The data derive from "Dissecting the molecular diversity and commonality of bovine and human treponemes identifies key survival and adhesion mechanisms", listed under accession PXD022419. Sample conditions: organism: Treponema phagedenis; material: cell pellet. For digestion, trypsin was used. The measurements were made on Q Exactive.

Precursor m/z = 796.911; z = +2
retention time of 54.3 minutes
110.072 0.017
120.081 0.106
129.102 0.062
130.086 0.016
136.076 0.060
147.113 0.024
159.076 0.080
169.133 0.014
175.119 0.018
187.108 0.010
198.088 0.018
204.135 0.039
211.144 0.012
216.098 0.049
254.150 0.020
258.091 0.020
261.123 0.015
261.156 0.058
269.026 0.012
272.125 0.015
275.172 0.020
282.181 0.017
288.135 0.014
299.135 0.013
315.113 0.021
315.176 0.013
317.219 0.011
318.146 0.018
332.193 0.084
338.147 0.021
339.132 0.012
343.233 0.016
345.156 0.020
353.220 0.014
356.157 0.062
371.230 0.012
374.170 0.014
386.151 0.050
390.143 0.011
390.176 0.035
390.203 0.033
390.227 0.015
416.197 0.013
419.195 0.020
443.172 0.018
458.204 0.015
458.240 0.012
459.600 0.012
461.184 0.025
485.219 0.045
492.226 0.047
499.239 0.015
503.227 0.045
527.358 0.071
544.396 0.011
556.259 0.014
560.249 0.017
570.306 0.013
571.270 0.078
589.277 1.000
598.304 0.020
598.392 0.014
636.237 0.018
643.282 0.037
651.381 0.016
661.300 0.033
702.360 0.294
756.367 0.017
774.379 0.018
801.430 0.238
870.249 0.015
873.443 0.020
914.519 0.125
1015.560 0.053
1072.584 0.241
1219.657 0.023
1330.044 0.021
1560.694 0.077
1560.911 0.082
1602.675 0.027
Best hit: SAGTGFGTIVLPC(+57.02)GAGK [99%]
Molecular formula: C69H113N19O22S; Theoretical neutral mass: 1591.8028 Da; Protein: DNA 3'-5' helicase (FUT82_10320, A0A0B7GW50); Protein positions: 210-226
Annotation: {"147.113": "y1+ +K", "204.135": "y2+ +G", "275.172": "y3+ +A", "332.193": "y4+ +G", "492.226": "y5+ +C(+57.02)", "589.277": "y6+ +P", "702.360": "y7+ +L", "801.430": "y8+ +V", "914.519": "y9+ +I", "1015.560": "y10+ +T", "1072.584": "y11+ +G", "1219.657": "y12+ +F", "159.076": "b2+ +SA", "216.098": "b3+ +G", "374.170": "b5+ +TG", "129.102": "y1-H2O+", "130.086": "y1-NH3+", "187.108": "y2-NH3+", "198.088": "b3-H2O+", "299.135": "b4-H2O+", "356.157": "b5-H2O+", "503.227": "b6-H2O+", "560.249": "b7-H2O+", "661.300": "b8-H2O+", "774.379": "b9-H2O+", "873.443": "b10-H2O+", "211.144": "internal-LP", "258.091": "internal-PC(+57.02)", "315.113": "internal-PC(+57.02)G", "371.230": "internal-GTIV", "386.151": "internal-PC(+57.02)GA", "443.172": "internal-PC(+57.02)GAG", "120.081": "Imm-F"}